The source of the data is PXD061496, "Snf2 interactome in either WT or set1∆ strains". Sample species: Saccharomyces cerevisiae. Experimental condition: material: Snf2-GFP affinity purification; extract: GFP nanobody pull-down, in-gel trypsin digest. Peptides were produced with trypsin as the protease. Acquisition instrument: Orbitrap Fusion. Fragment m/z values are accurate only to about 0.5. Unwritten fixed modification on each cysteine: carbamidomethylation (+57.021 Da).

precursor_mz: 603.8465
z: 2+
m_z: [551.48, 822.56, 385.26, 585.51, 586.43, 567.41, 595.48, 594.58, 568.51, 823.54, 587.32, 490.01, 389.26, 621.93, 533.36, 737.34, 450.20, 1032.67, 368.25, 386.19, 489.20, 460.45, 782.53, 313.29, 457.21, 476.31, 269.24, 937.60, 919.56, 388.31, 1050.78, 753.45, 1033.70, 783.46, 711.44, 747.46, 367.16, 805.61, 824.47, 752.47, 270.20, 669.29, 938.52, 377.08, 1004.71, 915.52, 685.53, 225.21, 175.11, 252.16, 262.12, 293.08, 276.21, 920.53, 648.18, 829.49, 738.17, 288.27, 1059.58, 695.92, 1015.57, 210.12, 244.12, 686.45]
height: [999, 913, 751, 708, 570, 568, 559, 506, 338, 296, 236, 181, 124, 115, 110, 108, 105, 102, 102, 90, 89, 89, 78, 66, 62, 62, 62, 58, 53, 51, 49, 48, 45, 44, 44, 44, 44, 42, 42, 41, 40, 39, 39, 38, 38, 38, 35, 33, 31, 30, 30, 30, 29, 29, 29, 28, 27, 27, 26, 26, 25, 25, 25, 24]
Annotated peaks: 175.11: y1 | 252.16: b2-18 | 288.27: y2 | 367.16: b3-18 | 368.25: b3-17 | 385.26: b3 | 386.19: b3+i | 460.45: b7(2+) or y7-18(2+) | 594.58: precursor-18(2+) | 669.29: b5 | 685.53: y5 | 782.53: b6 | 783.46: b6+i | 805.61: y6-17 | 822.56: y6 | 823.54: y6+i | 937.60: y7 | 938.52: y7+i | 1015.57: b8-17 | 1032.67: b8 | 1050.78: y8
Best candidate: RLDHFIHLR
Probability: 99%
PTMs: none
Monoisotopic mass: 1205.6782 Da
Precursor mass error: +0.2 ppm
Matched intensity: 36%
Bond coverage: 8 of 8
Species: Saccharomyces cerevisiae
Order taken from the database: none